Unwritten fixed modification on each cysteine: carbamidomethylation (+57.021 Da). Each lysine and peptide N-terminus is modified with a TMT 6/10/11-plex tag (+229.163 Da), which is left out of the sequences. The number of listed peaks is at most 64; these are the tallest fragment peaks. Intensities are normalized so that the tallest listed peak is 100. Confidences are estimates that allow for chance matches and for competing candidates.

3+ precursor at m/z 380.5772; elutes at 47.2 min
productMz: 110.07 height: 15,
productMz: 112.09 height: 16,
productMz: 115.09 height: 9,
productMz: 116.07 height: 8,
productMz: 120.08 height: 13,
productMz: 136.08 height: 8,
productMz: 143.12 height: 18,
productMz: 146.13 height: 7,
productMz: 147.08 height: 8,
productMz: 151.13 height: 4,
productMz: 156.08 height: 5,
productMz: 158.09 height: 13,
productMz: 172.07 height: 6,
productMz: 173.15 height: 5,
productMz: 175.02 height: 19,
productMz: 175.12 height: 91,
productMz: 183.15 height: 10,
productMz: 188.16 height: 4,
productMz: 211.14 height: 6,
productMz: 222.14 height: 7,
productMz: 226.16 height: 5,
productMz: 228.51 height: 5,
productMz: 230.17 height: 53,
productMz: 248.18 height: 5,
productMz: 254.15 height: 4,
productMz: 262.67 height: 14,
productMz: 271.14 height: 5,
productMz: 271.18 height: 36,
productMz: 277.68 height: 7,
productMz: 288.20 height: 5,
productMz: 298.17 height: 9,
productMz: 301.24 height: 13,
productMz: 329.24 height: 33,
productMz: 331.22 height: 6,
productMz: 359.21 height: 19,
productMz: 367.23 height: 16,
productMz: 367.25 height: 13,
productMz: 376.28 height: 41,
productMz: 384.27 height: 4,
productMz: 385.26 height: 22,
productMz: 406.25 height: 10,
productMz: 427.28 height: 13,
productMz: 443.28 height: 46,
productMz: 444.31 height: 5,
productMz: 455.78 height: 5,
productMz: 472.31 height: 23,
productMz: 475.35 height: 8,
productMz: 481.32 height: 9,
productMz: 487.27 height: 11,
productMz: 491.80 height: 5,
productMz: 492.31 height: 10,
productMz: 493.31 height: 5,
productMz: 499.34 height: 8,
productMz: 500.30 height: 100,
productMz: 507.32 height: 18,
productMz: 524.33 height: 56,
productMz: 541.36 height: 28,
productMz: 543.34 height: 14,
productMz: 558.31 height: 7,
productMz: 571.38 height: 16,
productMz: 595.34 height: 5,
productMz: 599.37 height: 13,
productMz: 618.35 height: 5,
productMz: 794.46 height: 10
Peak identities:
ion	m/z
y1+ +R	175.12
y2+ +R	331.22
y3+ +L	444.31
y4+ +P	541.36
y4++	271.18
y7++ +NGV	406.25
b1+ +V	329.24
b2+ +N	443.28
b3+ +G	500.30
b4+ +V	599.37
y1-NH3+	158.09
y3-NH3+	427.28
y4-NH3+	524.33
y4-NH3++	262.67
y7-NH3+	794.46
a1+	301.24
a3+	472.31
a4+	571.38
NG internal	172.07
PL-CO internal	183.15
PL internal	211.14
GVP internal	254.15
NGV internal	271.14
PLR internal	367.25
imm(R-NH3)	112.09
tag ion	230.17
Sequence: VNGVPLRR (high)
Calculated mass: 1138.7138 Da | Precursor error: -3.5 ppm | Intensity explained: 63% | Bonds covered: 7 of 7 | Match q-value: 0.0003 | Observed mass: 1138.710 Da | Order taken from the database: none

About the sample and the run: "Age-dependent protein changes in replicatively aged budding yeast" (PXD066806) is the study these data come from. Organism(s): Saccharomyces cerevisiae. The study asks which nuclear proteins change in abundance in the earliest stages of replicative aging in budding yeast. Nuclei from young daughter cells (about 0-2 generations) and moderately aged mother cells (about 6-7 generations) from mini-chemostat aging devices were compared by TMT proteomics, with 5 biological replicates per group multiplexed together. The sample: strain: BY4743 (diploid); material: isolated nuclei. For digestion, trypsin was used. The data come from Q Exactive.